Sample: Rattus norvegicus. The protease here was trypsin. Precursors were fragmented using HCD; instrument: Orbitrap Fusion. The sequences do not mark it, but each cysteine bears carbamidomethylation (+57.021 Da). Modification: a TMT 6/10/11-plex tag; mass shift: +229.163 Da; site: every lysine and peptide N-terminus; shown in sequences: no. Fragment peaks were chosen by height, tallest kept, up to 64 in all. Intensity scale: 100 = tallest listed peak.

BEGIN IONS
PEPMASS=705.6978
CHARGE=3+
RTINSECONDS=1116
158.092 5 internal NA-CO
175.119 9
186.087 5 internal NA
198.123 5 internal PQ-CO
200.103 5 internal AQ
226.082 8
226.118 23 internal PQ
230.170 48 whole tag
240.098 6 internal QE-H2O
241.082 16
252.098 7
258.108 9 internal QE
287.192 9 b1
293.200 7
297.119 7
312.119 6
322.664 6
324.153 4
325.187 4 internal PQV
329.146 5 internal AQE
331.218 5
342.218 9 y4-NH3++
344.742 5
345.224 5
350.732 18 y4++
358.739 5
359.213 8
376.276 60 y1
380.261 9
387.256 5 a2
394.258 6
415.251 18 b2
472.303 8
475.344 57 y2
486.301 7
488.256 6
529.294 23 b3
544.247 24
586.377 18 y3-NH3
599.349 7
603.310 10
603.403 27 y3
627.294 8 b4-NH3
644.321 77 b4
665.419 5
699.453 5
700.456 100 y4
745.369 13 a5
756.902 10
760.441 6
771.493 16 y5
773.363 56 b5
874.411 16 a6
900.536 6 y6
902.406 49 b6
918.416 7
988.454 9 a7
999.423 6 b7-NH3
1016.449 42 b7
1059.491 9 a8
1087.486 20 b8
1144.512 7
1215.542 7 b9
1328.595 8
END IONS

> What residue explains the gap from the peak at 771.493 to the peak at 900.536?
With a residue mass of 129.043, glutamate (E) matches the gap of 129.043.

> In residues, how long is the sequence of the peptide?
Number of residues: 15.

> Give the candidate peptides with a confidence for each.
GQNDEENAQEAPQVK
Estimated confidence: 99%

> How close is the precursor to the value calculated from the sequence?
The computed m/z is 705.6955; the error is therefore +3.3 ppm.

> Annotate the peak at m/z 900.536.
The peak at m/z 900.536 is assigned to y6, which represents the last 6 residues (EAPQVK), charge 1+.

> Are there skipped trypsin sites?
No missed sites.

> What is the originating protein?
Mono-ADP ribosylhydrolase 2 (Macrod2, A0A8I5ZYG2), residues 51 to 65; it is shared, with other genes numbering 1.